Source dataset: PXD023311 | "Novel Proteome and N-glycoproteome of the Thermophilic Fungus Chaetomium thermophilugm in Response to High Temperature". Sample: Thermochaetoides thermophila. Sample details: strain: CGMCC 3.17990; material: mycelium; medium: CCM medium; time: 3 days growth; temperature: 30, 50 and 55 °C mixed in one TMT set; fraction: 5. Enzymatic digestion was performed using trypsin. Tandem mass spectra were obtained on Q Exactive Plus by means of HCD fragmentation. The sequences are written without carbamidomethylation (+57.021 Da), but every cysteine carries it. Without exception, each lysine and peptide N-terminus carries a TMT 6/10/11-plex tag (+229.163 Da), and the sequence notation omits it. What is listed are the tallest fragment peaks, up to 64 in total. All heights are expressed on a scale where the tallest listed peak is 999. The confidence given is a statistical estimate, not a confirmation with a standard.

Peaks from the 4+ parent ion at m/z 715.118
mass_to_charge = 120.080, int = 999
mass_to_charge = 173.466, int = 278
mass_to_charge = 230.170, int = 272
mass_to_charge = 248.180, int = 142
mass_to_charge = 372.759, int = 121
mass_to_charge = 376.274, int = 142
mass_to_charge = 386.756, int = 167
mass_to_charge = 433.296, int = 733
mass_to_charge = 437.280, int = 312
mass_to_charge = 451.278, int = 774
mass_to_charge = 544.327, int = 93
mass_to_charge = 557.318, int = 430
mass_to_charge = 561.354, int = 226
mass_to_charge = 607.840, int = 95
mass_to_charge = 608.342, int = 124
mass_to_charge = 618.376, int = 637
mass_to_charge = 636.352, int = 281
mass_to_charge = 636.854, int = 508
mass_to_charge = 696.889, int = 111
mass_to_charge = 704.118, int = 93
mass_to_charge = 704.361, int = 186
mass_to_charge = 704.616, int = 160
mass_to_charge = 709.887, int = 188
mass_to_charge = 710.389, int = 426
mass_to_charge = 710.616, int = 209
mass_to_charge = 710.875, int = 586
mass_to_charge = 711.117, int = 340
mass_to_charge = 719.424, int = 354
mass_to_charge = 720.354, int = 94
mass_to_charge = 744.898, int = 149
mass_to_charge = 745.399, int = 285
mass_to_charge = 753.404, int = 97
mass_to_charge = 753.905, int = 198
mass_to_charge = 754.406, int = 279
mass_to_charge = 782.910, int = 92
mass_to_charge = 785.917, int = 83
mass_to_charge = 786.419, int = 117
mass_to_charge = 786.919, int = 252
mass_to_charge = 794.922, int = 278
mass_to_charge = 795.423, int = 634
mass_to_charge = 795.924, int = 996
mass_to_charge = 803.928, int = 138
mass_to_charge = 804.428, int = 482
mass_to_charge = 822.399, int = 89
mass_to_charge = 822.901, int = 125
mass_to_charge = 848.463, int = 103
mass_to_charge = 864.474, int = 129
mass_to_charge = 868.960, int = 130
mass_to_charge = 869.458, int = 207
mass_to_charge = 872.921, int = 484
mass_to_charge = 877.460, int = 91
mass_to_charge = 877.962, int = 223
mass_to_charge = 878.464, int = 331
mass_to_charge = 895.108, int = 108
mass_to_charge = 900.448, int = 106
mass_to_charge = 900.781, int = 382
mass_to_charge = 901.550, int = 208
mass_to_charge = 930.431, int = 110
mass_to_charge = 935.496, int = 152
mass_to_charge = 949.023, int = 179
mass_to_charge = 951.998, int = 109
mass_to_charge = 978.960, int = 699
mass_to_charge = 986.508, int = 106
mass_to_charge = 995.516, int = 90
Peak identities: none
Call: unidentified
Measured neutral mass: 2856.443 Da